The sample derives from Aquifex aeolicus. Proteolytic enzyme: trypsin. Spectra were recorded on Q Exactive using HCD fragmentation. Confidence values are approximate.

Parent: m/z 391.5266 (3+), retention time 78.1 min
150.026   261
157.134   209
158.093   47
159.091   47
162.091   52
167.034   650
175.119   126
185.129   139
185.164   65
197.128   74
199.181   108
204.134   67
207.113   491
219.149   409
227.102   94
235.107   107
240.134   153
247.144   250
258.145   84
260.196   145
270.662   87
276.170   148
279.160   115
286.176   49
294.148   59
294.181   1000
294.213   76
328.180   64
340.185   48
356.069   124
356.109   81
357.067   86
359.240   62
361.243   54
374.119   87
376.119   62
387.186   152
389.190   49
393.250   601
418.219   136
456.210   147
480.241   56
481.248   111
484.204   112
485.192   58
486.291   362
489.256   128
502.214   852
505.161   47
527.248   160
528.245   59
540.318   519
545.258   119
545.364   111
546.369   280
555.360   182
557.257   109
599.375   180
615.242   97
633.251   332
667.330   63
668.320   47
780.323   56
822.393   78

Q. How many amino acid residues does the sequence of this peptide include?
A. It has 9 residues.

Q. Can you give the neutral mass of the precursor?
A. Take the m/z, subtract 1.00728, multiply what remains by 3, and you get 1171.558 Da.

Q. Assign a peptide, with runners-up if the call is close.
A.
- KEEDMFVFK (prob. 99%)

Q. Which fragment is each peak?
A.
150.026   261 ?
157.134   209 ?
158.093   47 ?
159.091   47 ?
162.091   52 ?
167.034   650 ?
175.119   126 ?
185.129   139 ?
185.164   65 ?
197.128   74 y3++
199.181   108 ?
204.134   67 ?
207.113   491 ?
219.149   409 ?
227.102   94 ?
235.107   107 ?
240.134   153 b2-H2O
247.144   250 ?
258.145   84 b2
260.196   145 ?
270.662   87 y4++
276.170   148 y2-H2O
279.160   115 ?
286.176   49 ?
294.148   59 ?
294.181   1000 y2
294.213   76 ?
328.180   64 ?
340.185   48 ?
356.069   124 ?
356.109   81 internal EED-H2O
357.067   86 ?
359.240   62 ?
361.243   54 ?
374.119   87 internal EED
376.119   62 internal EDM
387.186   152 b3
389.190   49 ?
393.250   601 y3
418.219   136 ?
456.210   147 ?
480.241   56 ?
481.248   111 ?
484.204   112 b4-H2O
485.192   58 b4-NH3
486.291   362 ?
489.256   128 ?
502.214   852 b4
505.161   47 internal EEDM
527.248   160 ?
528.245   59 ?
540.318   519 y4
545.258   119 ?
545.364   111 ?
546.369   280 ?
555.360   182 ?
557.257   109 ?
599.375   180 ?
615.242   97 b5-H2O
633.251   332 b5
667.330   63 ?
668.320   47 ?
780.323   56 b6
822.393   78 ?

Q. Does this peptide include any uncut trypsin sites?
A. 1, located after K1.